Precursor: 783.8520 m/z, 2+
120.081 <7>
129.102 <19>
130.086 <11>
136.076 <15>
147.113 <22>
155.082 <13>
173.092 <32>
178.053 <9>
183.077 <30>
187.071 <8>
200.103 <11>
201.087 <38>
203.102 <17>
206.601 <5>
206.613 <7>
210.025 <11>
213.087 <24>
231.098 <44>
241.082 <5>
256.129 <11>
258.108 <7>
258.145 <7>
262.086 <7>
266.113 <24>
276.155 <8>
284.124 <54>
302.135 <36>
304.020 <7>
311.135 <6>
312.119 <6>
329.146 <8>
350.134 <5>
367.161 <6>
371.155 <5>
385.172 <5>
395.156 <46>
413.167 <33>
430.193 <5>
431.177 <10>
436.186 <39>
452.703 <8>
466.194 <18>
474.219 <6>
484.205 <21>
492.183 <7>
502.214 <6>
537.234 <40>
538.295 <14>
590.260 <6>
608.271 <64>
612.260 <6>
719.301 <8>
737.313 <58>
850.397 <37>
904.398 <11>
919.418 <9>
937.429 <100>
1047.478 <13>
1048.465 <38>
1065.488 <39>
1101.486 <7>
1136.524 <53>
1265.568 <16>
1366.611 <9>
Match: EATEAQSLEATC[Carbamidomethyl]EK
Confidence in the match: 99%
Other contenders: none found
Monoisotopic mass: 1565.6879 Da; Precursor error: +1.0 ppm; Cleavages seen: 12 of 13; Order not fixed by the main ion series: E1-A2
Assigned peaks: {"y1-H2O": 129.102, "y1-NH3": 130.086, "y1": 147.113, "a2": 173.092, "b2-H2O": 183.077, "internal AQ": 200.103, "b2": 201.087, "internal TE-CO": 203.102, "internal TE-H2O": 213.087, "internal TE": 231.098, "y2-H2O": 258.145, "internal TC[Carbamidomethyl]": 262.086, "y2": 276.155, "b3-H2O": 284.124, "b3": 302.135, "internal EAQ-H2O": 311.135, "internal EAQ": 329.146, "b4-H2O": 413.167, "internal TEAQ": 430.193, "b4": 431.177, "y3": 436.186, "a5": 474.219, "b5-H2O": 484.205, "b5": 502.214, "y4": 537.234, "y5-H2O": 590.260, "y5": 608.271, "b6-H2O": 612.260, "y6-H2O": 719.301, "y6": 737.313, "y7": 850.397, "y8-H2O": 919.418, "y8": 937.429, "y9-H2O": 1047.478, "y9-NH3": 1048.465, "y9": 1065.488, "y10": 1136.524, "y11": 1265.568, "y12": 1366.611}

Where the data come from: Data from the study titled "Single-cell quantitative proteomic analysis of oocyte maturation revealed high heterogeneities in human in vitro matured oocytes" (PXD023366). The specimen is from Homo sapiens. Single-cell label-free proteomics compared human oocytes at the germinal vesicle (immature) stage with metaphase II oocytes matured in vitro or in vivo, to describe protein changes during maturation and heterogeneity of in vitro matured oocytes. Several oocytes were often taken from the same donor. Experimental condition: material: oocyte (single cell); time: germinal vesicle stage; treatment: none (immature). Proteolysis was carried out with trypsin. Data were collected with HCD fragmentation on Q Exactive HF.